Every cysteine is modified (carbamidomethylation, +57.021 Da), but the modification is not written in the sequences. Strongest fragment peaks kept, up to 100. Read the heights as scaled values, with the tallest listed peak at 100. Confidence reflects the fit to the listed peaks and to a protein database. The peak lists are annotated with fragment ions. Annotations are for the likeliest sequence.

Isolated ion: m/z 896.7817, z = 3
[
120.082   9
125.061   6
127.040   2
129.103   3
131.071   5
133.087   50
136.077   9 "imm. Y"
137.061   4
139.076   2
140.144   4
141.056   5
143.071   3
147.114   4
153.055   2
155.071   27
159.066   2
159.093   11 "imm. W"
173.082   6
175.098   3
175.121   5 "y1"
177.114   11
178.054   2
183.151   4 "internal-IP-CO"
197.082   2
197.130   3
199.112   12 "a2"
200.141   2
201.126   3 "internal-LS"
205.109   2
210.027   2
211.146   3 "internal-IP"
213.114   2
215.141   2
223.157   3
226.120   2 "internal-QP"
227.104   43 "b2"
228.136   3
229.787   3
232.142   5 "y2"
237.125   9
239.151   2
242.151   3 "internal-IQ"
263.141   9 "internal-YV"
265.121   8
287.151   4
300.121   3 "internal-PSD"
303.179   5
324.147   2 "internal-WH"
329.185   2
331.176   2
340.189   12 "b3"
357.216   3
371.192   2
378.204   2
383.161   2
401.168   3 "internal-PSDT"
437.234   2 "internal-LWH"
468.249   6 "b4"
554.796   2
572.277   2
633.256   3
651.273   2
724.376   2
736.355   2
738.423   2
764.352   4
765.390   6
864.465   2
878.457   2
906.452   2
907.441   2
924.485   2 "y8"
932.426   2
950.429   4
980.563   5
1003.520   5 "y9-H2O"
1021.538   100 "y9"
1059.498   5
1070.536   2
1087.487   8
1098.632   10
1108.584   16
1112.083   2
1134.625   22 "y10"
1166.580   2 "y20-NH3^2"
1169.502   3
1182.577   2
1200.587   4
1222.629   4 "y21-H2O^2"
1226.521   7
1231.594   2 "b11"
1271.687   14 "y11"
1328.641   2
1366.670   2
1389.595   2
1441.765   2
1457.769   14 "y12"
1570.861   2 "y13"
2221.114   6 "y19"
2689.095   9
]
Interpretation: PEIQPSDTSYLWHIPLSYVTEGR, firm, 99%
Calculated mass: 2687.3231 Da
Mass error: +0.1 ppm
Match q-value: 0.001
Protein match: Leucyl-cystinyl aminopeptidase (LNPEP, Q9UIQ6)
Position in protein: 641-663
Protein's organism: Homo sapiens
Observed mass: 2687.323 Da

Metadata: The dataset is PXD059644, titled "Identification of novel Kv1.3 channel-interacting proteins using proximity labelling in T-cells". The sample was prepared from Homo sapiens. Peptides were produced with trypsin as the protease. The data come from Q Exactive. The software merged each recognised isotope cluster into one peak at charge 1.